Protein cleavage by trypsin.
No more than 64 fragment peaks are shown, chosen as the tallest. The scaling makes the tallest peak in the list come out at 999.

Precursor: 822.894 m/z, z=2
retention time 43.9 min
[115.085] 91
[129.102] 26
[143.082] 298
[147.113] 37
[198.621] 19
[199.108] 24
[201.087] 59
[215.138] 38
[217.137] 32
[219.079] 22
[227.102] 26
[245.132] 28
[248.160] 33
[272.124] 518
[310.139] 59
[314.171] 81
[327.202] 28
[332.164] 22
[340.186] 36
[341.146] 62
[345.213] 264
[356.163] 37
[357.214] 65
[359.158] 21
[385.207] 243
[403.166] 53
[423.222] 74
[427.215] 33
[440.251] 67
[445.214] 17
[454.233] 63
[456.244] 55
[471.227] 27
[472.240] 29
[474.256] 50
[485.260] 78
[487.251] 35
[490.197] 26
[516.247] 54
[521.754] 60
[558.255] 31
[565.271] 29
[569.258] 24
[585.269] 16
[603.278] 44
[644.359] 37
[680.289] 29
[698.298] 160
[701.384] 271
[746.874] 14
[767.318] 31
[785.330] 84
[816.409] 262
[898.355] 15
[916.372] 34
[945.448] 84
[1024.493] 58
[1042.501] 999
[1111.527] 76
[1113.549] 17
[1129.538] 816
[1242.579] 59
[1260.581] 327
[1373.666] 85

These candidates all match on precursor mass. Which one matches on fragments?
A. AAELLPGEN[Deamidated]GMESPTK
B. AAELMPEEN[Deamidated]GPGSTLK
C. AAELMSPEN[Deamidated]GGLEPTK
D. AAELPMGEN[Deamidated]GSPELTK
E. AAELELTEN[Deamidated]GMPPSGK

Candidate C: AAELMSPEN[Deamidated]GGLEPTK.

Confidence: near certain, 99%
Assignments: [(115.085, "a2"), (129.102, "y1-H2O"), (143.082, "b2"), (147.113, "y1"), (199.108, "internal PT"), (201.087, "internal AE"), (217.137, "internal LM-CO"), (219.079, "internal MS"), (227.102, "internal PE"), (245.132, "internal LM"), (248.160, "y2"), (272.124, "b3"), (314.171, "internal AEL"), (327.202, "y3-H2O"), (332.164, "internal LMS"), (340.186, "internal LEP"), (345.213, "y3"), (357.214, "a4"), (385.207, "b4"), (445.214, "internal AELM"), (456.244, "y4-H2O"), (474.256, "y4"), (516.247, "b5"), (521.754, "y10(2+)"), (565.271, "y11(2+)"), (569.258, "internal PEN[Deamidated]GGL"), (585.269, "b6-H2O"), (603.278, "b6"), (644.359, "y6"), (701.384, "y7"), (816.409, "y8"), (945.448, "y9"), (1024.493, "y10-H2O"), (1042.501, "y10"), (1111.527, "y11-H2O"), (1129.538, "y11"), (1242.579, "y12-H2O"), (1260.581, "y12"), (1373.666, "y13")]